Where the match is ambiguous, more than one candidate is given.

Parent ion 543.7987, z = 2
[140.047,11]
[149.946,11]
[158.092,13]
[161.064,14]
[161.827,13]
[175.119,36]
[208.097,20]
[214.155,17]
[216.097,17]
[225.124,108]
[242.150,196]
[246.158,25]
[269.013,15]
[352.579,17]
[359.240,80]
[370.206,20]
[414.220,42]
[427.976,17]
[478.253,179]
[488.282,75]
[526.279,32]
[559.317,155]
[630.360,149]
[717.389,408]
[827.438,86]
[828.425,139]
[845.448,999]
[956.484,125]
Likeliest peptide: QLQQALTER
Match probability: 0.55
Other contenders: LQAEISQAAR [0.05]
The fragments do not clearly separate these candidates.
Fragment annotation (best match): 158.092 [y1-NH3]; 175.119 [y1]; 214.155 [a2]; 225.124 [b2-NH3]; 242.150 [b2]; 370.206 [b3]; 414.220 [y7-H2O++]; 717.389 [y6]; 827.438 [y7-H2O]; 828.425 [y7-NH3]; 845.448 [y7]

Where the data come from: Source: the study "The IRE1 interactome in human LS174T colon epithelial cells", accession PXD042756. The sample is from Homo sapiens. Sample details: strain: LS174T; material: colon epithelial cell line. Protein digestion was performed with trypsin. MS instrument: Q Exactive. Note that fragments of known charge are reported as if singly charged.